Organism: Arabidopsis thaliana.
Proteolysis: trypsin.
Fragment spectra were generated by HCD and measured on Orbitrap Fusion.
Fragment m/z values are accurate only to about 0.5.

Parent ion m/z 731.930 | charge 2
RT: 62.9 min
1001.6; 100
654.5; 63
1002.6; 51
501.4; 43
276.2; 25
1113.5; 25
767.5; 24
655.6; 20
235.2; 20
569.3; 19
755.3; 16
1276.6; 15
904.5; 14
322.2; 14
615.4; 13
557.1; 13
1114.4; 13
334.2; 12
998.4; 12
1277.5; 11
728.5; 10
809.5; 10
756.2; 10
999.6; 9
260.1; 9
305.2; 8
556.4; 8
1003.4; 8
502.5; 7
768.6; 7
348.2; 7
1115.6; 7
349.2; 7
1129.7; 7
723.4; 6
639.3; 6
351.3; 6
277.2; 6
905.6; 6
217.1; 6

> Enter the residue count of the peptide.
Its length is 13 residues.

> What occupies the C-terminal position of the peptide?
Residue: arginine (R).

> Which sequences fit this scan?
SVFQPHLPIIVGR, probability 99%

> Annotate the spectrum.
b3 334.2
y9^2+ 501.4
y6 654.5
y6 isotope 655.6
y7 767.5
y7 isotope 768.6
b7 809.5
y8 904.5
y8 isotope 905.6
y9 1001.6
y9 isotope 1002.6
y10 1129.7
y11 1276.6
y11 isotope 1277.5

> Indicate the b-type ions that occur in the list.
b3 and b7.

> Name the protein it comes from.
Zinc-binding dehydrogenase, putative (Q8LBA4), residues 85 to 97 (not unique: other genes encoding it, 1).

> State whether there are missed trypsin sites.
No missed cleavages.

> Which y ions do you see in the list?
y6, y7, y8, y9, y10 and y11.